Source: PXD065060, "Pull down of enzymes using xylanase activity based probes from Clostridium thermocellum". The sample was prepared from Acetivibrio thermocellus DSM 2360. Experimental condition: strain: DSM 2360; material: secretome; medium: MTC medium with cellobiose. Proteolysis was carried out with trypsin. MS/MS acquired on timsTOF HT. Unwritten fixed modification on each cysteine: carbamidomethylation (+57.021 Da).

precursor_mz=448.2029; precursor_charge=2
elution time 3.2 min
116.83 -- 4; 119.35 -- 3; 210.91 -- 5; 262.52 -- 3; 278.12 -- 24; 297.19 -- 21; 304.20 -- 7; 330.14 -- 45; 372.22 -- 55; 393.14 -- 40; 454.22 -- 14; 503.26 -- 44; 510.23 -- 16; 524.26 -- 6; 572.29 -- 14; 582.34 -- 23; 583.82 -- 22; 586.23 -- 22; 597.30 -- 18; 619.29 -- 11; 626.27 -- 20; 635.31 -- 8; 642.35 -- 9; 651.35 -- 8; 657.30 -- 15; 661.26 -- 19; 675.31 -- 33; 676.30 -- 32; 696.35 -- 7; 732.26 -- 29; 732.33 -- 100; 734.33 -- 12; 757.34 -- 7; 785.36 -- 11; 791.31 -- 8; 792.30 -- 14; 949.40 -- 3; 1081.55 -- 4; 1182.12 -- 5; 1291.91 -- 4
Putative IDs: {"YGGDMPGAK": "99%"}
PTMs: none
Elemental formula: C38H58N10O13S
Precursor mass error: +0.8 ppm
Backbone bonds with an ion: 4 of 8
Protein: Fructose-bisphosphate aldolase (Cthe_0349, A3DCA8)
Stretches of unproven order: G3-D4, P6-K9
Peak identities:
372.22  y4
393.14  b4
503.26  y5
657.30  y7-H2O
675.31  y7
732.33  y8